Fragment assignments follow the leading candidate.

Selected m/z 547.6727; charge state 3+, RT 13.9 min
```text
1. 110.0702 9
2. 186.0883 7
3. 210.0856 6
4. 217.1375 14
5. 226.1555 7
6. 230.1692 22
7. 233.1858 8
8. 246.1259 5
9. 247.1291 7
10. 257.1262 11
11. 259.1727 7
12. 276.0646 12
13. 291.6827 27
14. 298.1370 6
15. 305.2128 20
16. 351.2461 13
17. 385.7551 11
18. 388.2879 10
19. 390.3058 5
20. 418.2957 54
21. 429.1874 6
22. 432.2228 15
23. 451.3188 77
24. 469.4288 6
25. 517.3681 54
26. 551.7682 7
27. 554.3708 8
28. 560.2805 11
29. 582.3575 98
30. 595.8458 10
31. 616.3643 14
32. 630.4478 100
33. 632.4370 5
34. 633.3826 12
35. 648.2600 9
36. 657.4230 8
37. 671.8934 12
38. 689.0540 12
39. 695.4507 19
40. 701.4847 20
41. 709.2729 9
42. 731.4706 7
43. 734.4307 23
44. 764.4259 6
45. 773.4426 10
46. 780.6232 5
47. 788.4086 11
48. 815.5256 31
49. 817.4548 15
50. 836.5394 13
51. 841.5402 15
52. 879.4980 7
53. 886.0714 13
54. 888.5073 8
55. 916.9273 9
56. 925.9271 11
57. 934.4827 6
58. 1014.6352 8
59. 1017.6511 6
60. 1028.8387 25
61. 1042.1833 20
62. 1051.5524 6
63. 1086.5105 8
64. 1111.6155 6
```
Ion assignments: y1 +K[TMTpro] (451.3188); y2 +M (582.3575); y2 2+ (291.6827); b1 +[TMTpro]-L (418.2957); b2 +V (517.3681); b3 +L (630.4478); b4 +A (701.4847); b5 +N (815.5256); a1 (390.3058); int AN (186.0883); tag ion (305.2128)
Sequence: [TMTpro]-LVLANMLMK[TMTpro] (0.99)
PTMs: a TMTpro tag on the N-terminus and a TMTpro tag on K9; Calculated mass: 1640.0014 Da; Precursor error: -3.1 ppm; Explained intensity: 48%; Backbone bonds with an ion: 7 of 8; Neutral mass: 1639.996 Da

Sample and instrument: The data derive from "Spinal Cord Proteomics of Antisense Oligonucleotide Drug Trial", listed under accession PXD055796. Sample origin: Homo sapiens. The sample: run type: fraction series; material: spinal cord tissue; extract: high-pH reversed-phase peptide fraction; fraction: 62. Digested with trypsin. Spectra from Orbitrap Astral, fragmentation method HCD.